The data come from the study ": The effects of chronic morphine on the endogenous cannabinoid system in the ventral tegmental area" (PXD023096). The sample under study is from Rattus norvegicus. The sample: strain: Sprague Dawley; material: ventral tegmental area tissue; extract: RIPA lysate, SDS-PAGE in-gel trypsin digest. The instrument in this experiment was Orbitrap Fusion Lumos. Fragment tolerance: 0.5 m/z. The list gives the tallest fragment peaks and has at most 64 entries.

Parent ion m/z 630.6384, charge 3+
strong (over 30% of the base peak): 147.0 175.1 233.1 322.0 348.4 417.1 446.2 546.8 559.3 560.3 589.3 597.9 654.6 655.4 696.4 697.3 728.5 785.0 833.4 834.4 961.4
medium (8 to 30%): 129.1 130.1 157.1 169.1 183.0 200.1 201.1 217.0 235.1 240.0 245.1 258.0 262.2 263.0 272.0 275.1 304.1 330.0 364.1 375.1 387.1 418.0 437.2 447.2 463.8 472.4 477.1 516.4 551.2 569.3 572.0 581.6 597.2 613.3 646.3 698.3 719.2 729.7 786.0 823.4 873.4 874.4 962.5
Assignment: SSM(ox)LFDTMQHHLALSR - almost certain, 99%
PTMs: oxidation on M3 | Matched intensity: 53% | Source protein: Microtubule-associated protein 1B (Map1b, P15205) | Taxon: Rattus norvegicus | Neutral mass: 1888.893 Da | Residues whose order the peaks leave open: S1-M3
Fragment matches: {"a2": 147.0, "y1-H2O or b2-H2O": 157.1, "y1": 175.1, "y2-NH3": 245.1, "y2": 262.2, "b3-H2O": 304.1, "b3": 322.0, "y3": 375.1, "b4-H2O or y7²⁺": 417.1, "y11³⁺": 437.2, "y4": 446.2, "y4 iso1": 447.2, "y9²⁺": 546.8, "y5": 559.3, "y5 iso1": 560.3, "y10²⁺": 597.2, "b10²⁺": 597.9, "y11²⁺": 654.6, "y6": 696.4, "y12²⁺": 728.5, "y13²⁺": 785.0, "y7": 833.4, "y7 iso1": 834.4, "y8": 961.4, "y8 iso1": 962.5}